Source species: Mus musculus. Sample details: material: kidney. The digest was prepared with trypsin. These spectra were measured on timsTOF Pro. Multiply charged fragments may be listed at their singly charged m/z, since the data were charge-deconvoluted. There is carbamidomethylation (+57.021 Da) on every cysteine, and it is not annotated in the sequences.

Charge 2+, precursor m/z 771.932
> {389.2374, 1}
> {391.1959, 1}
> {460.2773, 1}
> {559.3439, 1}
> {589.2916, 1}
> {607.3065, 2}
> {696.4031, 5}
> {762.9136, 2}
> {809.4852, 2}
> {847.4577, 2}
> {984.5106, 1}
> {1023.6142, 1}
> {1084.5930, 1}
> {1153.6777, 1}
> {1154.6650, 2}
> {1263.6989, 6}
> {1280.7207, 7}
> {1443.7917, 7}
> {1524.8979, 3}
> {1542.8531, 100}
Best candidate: VYQEK[hydroxyisobutyryl]IHVALEK (prob. 90%)
Chemical formula: C71H115N17O21; Explained intensity: 93%; Cleavages seen: 9 of 11; Protein match: E3 ubiquitin-protein ligase TRIM21 (Trim21, Q921V6)
Identified fragments: 1542.8531 is precursor, 1443.7917 is y11, 1280.7207 is y10, 1263.6989 is y10-17, 696.4031 is y6, 809.4852 is y7, 762.9136 is precursor-18^2+, 847.4577 is b6, 1023.6142 is y8, 391.1959 is b3, 460.2773 is y4, 984.5106 is b7, 389.2374 is y3, 559.3439 is y5